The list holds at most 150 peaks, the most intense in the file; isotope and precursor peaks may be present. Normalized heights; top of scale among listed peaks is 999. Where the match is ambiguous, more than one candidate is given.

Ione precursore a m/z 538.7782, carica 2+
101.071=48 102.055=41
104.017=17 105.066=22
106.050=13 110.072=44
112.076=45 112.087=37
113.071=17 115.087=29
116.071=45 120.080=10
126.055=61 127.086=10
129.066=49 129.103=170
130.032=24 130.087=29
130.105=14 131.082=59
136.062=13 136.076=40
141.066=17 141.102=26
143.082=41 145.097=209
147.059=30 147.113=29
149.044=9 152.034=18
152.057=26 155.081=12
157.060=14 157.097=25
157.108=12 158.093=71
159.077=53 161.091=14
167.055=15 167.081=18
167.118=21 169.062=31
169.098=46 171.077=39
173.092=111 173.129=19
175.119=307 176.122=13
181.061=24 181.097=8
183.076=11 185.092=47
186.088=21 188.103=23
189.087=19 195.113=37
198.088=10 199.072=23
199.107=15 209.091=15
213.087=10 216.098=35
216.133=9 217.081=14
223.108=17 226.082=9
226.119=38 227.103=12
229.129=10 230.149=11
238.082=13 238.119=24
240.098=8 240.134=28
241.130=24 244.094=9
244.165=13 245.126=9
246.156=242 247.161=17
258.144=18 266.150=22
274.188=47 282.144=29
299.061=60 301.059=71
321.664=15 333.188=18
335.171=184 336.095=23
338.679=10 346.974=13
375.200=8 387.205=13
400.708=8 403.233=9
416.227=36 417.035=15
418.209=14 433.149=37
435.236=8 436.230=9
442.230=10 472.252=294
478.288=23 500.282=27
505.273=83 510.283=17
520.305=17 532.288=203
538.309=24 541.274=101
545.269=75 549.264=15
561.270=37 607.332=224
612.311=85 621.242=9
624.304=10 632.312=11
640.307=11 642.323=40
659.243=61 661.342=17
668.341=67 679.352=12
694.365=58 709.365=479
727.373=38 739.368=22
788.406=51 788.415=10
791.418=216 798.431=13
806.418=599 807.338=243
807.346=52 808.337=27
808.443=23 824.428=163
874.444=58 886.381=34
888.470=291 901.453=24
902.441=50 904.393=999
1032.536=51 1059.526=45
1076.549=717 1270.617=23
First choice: SATREPPYR (0.90)
PTMs: none
Formula: C46H73N15O15
Theoretical neutral mass: 1075.5411 Da
Precursor error: +0.7 ppm
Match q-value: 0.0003
Species: Homo sapiens
Observed mass: 1075.542 Da
Order not fixed by the main ion series: S1-A2, T3-R4, P7-Y8
Assigned peaks: 102.055 = immonium E, 112.087 = immonium R-NH3, 131.082 = a2, 136.076 = immonium Y, 141.066 = b2-H2O, 157.108 = y1-H2O, 158.093 = y1-NH3, 159.077 = b2, 175.119 = y1, 176.122 = y1 M+1, 321.664 = b6^2+, 400.708 = y6-NH3^2+, 416.227 = b4, 418.209 = y3-NH3, 435.236 = y3, 532.288 = y4, 545.269 = b5, 642.323 = b6, 874.444 = a8, 901.453 = y7-NH3, 902.441 = b8, 1076.549 = precursor

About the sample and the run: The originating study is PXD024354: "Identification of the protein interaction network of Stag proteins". Sample species: Homo sapiens. Enzyme: trypsin. Acquisition instrument: Q Exactive. Fragments with a clear isotope pattern were recalculated as singly charged ions.